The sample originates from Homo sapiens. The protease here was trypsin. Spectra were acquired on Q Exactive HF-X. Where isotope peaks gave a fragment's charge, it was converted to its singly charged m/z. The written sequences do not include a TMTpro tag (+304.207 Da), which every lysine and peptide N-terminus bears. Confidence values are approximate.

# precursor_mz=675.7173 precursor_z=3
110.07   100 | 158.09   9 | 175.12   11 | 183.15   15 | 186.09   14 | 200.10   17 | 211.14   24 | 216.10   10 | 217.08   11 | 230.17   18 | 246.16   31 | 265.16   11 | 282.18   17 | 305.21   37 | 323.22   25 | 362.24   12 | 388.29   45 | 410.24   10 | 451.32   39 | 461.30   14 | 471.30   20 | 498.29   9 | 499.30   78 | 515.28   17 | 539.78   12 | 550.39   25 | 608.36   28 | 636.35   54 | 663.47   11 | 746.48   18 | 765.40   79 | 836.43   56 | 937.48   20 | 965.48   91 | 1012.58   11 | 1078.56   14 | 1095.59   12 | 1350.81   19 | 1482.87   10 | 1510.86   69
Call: GHHEAEIKPLAQS
Probability: 55%
Not ruled out: GHHEAELKPLAQS (prob. 45%)
Leucine and isoleucine cannot be told apart here.
Peak identities (first sequence):
110.07  Imm-H
965.48  b6
765.40  b4
499.30  b2
1510.86  b8
836.43  b5
636.35  b3
305.21  tag ion
608.36  a3
211.14  int(PL)
471.30  a2
937.48  a6
746.48  int(AEIK)
515.28  y5
282.18  int(PLA)
200.10  int(AQ)
183.15  int(PL-CO)
1078.56  b7
539.78  b7 2+
362.24  b1
217.08  y2-NH3
1482.87  a8
216.10  y2-H2O
410.24  int(PLAQ)